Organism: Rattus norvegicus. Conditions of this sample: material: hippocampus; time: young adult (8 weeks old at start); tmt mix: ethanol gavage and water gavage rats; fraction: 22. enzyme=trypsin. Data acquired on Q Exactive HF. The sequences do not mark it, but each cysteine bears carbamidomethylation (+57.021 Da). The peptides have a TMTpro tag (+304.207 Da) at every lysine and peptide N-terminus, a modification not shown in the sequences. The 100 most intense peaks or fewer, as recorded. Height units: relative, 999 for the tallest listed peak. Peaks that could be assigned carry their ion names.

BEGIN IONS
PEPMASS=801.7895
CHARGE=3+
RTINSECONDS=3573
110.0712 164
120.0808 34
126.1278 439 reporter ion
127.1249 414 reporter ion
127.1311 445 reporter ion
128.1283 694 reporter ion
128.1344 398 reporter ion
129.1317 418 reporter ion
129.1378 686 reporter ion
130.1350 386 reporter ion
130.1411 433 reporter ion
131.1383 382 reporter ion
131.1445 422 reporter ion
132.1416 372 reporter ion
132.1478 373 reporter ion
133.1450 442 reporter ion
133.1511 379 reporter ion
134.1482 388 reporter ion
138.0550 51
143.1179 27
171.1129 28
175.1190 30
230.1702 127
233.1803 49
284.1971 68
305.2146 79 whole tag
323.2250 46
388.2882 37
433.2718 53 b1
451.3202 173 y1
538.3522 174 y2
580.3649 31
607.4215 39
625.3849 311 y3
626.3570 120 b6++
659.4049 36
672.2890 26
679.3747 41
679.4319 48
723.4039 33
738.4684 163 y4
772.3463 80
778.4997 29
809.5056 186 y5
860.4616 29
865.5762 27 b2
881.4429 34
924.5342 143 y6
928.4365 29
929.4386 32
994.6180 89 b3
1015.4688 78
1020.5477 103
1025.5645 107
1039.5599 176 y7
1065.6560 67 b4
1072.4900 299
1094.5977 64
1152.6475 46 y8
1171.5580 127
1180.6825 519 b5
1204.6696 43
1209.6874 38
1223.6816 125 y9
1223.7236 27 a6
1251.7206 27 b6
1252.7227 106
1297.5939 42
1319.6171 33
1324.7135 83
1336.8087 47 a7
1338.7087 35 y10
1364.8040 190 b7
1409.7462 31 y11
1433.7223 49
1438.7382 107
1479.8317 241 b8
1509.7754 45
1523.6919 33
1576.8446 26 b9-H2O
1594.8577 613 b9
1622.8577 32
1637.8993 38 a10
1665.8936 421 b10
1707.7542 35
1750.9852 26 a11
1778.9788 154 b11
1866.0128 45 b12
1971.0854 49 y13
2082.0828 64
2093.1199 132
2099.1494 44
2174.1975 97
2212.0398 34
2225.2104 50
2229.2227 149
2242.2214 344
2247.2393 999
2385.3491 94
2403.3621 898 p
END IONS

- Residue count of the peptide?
  Peptide length = 14 residues.

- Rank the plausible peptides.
  QKEADAIDDALSSK (0.99)

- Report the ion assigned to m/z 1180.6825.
  The identity of the m/z 1180.6825 peak is b5: the first 5 residues (QKEAD), charge 1+.

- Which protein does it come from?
  Disheveled-associated activator of morphogenesis 1 (Daam1, A0A8I6GM04), residues 666 to 679.

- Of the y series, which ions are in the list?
  y1, y2, y3, y4, y5, y6, y7, y8, y9, y10, y11 and y13.